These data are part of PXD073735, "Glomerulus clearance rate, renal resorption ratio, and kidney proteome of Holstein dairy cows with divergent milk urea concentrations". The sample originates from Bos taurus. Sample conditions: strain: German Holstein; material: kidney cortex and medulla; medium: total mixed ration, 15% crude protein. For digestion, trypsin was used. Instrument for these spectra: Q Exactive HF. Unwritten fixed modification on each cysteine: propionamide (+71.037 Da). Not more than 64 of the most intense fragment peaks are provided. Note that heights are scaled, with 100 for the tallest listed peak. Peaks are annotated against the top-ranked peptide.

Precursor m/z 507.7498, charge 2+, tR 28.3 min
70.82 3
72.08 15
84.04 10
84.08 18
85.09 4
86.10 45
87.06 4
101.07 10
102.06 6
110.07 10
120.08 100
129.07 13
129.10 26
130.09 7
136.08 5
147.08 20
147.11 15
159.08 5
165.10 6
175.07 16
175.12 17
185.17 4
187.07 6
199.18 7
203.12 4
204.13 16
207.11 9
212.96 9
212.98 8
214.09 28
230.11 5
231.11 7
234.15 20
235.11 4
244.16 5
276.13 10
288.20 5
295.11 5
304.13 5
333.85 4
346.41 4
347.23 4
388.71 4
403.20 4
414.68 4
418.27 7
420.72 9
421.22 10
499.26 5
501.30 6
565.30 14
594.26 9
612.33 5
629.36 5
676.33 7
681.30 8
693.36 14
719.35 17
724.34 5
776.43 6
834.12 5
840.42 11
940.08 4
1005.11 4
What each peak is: {"y1": 147.11, "y2": 234.15, "y3": 347.23, "y4": 418.27, "y5": 565.30, "y6": 693.36, "y7": 840.42, "y7(2+)": 420.72, "b2": 175.07, "y1-H2O": 129.10, "y1-NH3": 130.09, "y5-CH4SO": 501.30, "y6-CH4SO": 629.36, "y6-NH3": 676.33, "y7-CH4SO": 776.43, "b3-H2O": 304.13, "a2": 147.08, "int SF-CO": 207.11, "int SF": 235.11, "int FQ": 276.13, "Q-NH3 immonium": 84.04, "K-NH3 immonium": 84.08, "L/I immonium": 86.10, "Q immonium": 101.07, "F immonium": 120.08}
Matches: {"SSFQM(+15.99)ALSK": "99%"}
Mods: oxidation on M5
Explained intensity: 58%
Observed mass: 1013.485 Da
Cleavage: one end was not made by the enzyme